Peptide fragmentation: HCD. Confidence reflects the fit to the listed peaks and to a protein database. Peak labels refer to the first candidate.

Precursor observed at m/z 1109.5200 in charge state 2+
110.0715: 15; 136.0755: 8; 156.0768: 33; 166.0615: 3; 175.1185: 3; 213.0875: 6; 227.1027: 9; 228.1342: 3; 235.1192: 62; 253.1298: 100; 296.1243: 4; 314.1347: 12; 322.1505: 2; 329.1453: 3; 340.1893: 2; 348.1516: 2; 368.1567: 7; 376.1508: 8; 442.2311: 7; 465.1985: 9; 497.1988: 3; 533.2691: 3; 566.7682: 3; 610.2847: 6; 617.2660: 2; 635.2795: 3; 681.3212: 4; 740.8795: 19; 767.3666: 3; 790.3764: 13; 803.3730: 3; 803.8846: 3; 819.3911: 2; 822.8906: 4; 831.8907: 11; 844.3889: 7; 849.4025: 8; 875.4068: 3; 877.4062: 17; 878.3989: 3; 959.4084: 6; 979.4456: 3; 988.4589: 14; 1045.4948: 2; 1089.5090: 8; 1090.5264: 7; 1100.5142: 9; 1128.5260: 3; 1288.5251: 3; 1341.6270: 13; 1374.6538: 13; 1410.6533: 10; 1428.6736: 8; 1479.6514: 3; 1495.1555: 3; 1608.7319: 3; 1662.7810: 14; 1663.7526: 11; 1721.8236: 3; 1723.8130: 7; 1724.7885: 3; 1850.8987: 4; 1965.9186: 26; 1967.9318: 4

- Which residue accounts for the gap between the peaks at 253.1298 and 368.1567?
  Gap of 115.0269 observed, consistent with residue mass 115.0269 for aspartate (D).

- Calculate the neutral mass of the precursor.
  It is 2217.025 Da, since (m/z − 1.00728) × 2 gives that value.

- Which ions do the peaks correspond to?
  immonium H = 110.0715, immonium Y = 136.0755, y1 = 156.0768, internal-DP = 213.0875, internal-PE = 227.1027, y2-H2O = 235.1192, y2 = 253.1298, internal-PES-H2O = 296.1243, internal-PES = 314.1347, internal-SPH = 322.1505, b3 = 340.1893, y3 = 368.1567, y4 = 497.1988, y5 = 610.2847, internal-PESPHS = 635.2795, y6 = 681.3212, b7 = 790.3764, y15-H2O++ = 822.8906, y15++ = 831.8907, y7 = 844.3889, y16++ = 875.4068, b8 = 877.4062, y8 = 959.4084, y18-H2O++ = 979.4456, y18++ = 988.4589, b10 = 1045.4948, prec-H2O++ = 1100.5142, b11-H2O = 1128.5260, y12 = 1341.6270, b13 = 1374.6538, y13-H2O = 1410.6533, y13 = 1428.6736, y15 = 1662.7810, b16 = 1721.8236, b17 = 1850.8987, b18 = 1965.9186

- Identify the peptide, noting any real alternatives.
  [+42.0106]-SLPESPHSPATLDYALEDPH (near certain)

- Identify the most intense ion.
  mz=253.1298; ion=y2; description=the last 2 residues (PH), charge 1+

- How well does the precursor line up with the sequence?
  Error +1.3 ppm vs. calculated m/z 1109.5186.